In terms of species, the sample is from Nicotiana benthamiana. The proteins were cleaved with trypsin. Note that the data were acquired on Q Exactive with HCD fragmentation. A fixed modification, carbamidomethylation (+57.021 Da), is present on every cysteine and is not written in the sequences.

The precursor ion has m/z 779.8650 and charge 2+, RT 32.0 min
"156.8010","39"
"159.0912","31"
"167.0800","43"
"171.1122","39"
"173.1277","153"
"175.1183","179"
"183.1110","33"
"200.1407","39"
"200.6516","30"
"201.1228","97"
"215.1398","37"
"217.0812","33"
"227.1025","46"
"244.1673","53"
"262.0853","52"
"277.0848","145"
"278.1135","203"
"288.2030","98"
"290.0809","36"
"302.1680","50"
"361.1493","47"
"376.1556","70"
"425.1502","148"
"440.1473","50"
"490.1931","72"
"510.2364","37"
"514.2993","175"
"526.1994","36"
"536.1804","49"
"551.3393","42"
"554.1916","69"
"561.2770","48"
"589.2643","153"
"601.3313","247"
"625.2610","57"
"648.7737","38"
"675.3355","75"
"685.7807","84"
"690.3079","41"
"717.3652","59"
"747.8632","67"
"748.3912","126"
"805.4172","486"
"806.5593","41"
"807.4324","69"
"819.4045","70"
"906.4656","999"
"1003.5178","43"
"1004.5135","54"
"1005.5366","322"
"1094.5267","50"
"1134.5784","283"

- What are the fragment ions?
  173.1277	internal VT-CO
175.1183	y1
183.1110	internal VT-H2O
201.1228	internal VT
227.1025	internal PE
277.0848	internal M[Oxidation]E
278.1135	b3
288.2030	y2
361.1493	b4-CH4SO
376.1556	internal M[Oxidation]EV
425.1502	b4
440.1473	internal YM[Oxidation]E
490.1931	b5-CH4SO
514.2993	y4
526.1994	a5
536.1804	b5-H2O
554.1916	b5
589.2643	b6-CH4SO
601.3313	y5
690.3079	b7-CH4SO
747.8632	p-CH4SO++
748.3912	y6
805.4172	y7
906.4656	y8
1005.5366	y9
1134.5784	y10

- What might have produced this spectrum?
  GGYM[Oxidation]EVTGFSPEIR (99%)